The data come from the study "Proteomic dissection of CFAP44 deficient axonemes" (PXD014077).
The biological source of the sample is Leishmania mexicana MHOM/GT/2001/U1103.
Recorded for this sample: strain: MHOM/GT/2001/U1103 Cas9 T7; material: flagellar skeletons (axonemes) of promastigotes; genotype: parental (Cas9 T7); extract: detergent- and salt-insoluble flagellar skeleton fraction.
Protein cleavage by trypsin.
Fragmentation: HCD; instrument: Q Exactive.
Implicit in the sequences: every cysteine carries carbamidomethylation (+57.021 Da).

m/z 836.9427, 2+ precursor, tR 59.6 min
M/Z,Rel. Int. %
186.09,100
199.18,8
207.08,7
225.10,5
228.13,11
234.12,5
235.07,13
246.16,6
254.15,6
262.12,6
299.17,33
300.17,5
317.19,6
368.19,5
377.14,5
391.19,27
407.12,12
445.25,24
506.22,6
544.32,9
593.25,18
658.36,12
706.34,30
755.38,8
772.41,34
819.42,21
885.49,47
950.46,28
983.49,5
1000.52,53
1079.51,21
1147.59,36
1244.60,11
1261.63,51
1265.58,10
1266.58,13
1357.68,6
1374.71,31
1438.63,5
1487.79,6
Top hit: GQILNFDINNVGAAAR
ID confidence: 99%
PTMs: none
Molecular formula: C72H117N23O23
Mass error: +0.9 ppm
Intensity explained: 68%
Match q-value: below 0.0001
Protein match: Cytoplasmic dynein 2 heavy chain 1 (LMXM_33_4160, E9B5L1)
Species: Leishmania mexicana
Measured neutral mass: 1671.871 Da
Order not fixed by the main ion series: G1-Q2, G12-A13, A15-R16
Assignments: b2 at 186.09, int LN at 228.13, int NF-28 at 234.12, y2 at 246.16, int NF at 262.12, b3 at 299.17, y3-17 at 300.17, y3 at 317.19, int NFD at 377.14, y5 at 445.25, y6 at 544.32, y7 at 658.36, y8-17 at 755.38, y8 at 772.41, y9 at 885.49, y10-17 at 983.49, y10 at 1000.52, y11 at 1147.59, y12-17 at 1244.60, y12 at 1261.63, y13-17 at 1357.68, y13 at 1374.71, y14 at 1487.79
Probable second peptide in the scan: M(ox)SGDWEMILSDSER/2 at m/z 836.35, with b2 at 235.07, y3 at 391.19, b4 at 407.12, y4 at 506.22, y5 at 593.25, y6 at 706.34, y7 at 819.42, y8 at 950.46, y9 at 1079.51, y10 at 1265.58